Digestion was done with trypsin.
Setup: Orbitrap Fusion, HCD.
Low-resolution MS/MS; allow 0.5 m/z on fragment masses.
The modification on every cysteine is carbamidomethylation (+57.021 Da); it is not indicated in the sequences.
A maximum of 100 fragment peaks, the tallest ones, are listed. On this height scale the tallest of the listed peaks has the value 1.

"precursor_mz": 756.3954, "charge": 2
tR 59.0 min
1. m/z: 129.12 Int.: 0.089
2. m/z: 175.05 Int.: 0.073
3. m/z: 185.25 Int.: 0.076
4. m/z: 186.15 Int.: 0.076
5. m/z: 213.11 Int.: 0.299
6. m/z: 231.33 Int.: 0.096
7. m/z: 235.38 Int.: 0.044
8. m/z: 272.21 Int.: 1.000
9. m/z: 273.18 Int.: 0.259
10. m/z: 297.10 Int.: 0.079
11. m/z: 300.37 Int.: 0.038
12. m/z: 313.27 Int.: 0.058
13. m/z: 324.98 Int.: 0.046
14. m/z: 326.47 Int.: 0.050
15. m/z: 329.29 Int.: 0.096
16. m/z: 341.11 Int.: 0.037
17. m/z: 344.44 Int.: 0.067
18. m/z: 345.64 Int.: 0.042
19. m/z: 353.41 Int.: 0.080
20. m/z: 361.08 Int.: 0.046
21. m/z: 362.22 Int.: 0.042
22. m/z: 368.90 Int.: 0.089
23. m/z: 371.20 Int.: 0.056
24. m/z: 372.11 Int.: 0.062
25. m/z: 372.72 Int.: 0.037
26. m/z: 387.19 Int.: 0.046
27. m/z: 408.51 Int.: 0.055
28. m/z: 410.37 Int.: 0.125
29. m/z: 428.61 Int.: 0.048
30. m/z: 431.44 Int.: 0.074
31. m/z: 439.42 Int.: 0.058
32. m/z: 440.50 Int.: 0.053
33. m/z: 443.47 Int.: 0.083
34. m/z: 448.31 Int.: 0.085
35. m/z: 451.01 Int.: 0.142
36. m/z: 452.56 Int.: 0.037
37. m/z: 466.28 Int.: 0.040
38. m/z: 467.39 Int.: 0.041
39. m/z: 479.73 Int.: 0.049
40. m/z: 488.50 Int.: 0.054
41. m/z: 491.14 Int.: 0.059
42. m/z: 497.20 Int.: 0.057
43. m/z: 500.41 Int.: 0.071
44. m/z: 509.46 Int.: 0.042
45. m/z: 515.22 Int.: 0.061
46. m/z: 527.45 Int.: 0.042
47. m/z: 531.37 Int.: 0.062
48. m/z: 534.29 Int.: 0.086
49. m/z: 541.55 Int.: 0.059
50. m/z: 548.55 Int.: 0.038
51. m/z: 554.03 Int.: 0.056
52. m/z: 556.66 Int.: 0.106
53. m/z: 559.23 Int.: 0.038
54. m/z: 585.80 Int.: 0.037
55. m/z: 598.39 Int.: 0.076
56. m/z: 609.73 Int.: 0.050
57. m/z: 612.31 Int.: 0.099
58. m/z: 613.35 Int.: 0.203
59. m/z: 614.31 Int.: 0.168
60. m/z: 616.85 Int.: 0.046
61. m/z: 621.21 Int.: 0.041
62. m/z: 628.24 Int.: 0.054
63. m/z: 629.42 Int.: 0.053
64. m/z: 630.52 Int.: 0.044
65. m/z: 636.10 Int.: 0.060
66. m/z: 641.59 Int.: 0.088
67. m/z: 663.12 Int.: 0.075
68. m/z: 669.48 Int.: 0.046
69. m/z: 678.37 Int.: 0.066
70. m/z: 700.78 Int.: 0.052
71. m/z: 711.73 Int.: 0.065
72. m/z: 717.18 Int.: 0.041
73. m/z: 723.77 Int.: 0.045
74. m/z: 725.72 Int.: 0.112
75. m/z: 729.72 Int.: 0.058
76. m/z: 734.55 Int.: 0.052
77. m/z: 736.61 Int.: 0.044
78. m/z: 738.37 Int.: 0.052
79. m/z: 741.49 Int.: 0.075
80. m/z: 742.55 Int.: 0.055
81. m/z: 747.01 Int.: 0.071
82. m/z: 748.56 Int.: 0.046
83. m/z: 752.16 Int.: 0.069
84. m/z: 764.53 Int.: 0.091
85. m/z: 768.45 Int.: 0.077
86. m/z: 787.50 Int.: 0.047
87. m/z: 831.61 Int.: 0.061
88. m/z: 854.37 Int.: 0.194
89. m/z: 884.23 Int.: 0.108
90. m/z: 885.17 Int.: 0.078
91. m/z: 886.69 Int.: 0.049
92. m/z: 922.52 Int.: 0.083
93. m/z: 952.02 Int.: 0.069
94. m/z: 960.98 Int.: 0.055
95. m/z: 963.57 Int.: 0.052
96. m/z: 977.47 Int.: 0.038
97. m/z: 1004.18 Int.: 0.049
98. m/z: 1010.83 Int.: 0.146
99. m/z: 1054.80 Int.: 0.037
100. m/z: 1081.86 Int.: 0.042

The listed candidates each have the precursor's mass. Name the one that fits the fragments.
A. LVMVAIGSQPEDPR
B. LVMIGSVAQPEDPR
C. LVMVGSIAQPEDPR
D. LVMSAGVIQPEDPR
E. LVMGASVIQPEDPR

D.

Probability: 99%
Assigned peaks:
272.21,y2
213.11,b2
613.35,y5
854.37,y7
641.59,y12-H2O²⁺
185.25,a2
741.49,y6
175.05,y1
531.37,a6
387.19,y3
559.23,b6